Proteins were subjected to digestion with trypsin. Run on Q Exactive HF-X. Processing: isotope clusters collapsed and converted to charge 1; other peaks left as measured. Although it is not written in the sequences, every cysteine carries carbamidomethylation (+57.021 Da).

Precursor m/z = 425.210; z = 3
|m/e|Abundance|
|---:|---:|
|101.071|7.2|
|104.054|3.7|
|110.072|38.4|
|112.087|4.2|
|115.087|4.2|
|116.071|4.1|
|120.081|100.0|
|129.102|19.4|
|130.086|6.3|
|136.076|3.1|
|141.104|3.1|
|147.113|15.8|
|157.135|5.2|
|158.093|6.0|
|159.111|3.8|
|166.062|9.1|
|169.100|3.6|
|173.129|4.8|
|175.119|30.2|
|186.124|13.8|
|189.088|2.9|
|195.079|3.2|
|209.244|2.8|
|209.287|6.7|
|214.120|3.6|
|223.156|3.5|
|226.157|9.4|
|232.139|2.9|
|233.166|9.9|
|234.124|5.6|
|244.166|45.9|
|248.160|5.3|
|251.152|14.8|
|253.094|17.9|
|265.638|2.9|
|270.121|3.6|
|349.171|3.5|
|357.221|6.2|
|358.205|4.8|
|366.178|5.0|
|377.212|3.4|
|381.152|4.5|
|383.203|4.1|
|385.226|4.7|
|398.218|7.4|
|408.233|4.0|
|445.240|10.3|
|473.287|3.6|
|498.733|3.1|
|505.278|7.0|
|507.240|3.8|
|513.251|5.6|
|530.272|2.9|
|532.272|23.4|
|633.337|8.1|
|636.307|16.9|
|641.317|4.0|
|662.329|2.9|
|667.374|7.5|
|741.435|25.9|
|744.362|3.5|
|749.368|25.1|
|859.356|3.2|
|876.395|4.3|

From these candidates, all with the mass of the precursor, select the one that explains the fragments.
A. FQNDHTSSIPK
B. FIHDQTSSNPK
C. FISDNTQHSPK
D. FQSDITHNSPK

Option B: FIHDQTSSNPK.

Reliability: 99%
Marked peaks: 147.113: y1 +K, 244.166: y2 +P, 358.205: y3 +N, 445.240: y4 +S, 532.272: y5 +S, 876.395: y8 +DQT, 507.240: y9^2 +H, 398.218: b3 +FIH, 513.251: b4 +D, 641.317: b5 +Q, 129.102: y1-H2O, 130.086: y1-NH3, 226.157: y2-H2O, 214.120: y4-H2O^2, 744.362: y7-NH3, 233.166: a2, 189.088: TS internal, 223.156: IH-CO internal, 251.152: IH internal, 253.094: HD internal, 366.178: IHD internal, 381.152: HDQ internal, 101.071: immonium Q, 110.072: immonium H, 120.081: immonium F